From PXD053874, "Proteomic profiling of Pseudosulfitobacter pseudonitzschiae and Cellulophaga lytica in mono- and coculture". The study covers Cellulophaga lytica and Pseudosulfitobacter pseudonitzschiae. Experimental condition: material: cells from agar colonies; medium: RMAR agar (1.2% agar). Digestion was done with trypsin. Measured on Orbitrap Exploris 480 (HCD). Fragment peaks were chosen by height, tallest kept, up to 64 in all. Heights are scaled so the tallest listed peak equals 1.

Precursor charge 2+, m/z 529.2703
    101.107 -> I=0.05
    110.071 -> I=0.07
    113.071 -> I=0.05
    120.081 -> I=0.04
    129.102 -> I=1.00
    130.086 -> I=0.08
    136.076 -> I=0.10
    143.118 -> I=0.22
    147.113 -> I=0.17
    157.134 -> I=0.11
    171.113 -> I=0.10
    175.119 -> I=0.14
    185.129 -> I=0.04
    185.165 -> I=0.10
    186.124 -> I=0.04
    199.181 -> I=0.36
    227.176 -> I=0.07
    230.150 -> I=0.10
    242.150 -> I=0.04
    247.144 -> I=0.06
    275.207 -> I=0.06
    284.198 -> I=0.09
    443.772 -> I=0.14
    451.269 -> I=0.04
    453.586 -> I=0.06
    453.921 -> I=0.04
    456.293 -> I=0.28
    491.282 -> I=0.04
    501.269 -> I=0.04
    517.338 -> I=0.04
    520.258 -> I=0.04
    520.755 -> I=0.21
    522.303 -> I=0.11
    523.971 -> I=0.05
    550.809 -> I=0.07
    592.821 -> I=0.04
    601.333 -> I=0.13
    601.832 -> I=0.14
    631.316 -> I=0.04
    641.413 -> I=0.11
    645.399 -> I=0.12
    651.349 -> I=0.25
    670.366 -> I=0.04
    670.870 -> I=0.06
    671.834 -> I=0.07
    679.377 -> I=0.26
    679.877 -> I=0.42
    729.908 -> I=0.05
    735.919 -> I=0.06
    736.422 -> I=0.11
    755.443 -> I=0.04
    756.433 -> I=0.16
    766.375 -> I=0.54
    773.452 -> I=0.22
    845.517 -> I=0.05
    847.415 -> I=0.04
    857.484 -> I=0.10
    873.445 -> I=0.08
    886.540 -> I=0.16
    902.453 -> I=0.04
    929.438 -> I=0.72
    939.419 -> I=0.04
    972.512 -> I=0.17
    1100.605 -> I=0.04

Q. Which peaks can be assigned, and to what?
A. 175.119 y1, 451.269 y3, 522.303 y4, 651.349 y5, 766.375 y6, 929.438 y7, 101.107 a1, 520.755 precursor-NH3²⁺, 136.076 Y immonium

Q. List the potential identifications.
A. KYDEAYLR
Chance of being right: 99%
Probably co-isolated: IIGVTKDTDGKPALR, charge 3, m/z 528.64; its peaks: 227.176 b2, 284.198 b3, 456.293 y4, 641.413 y6, 756.433 y7, 857.484 y8, 972.512 y9, 1100.605 y10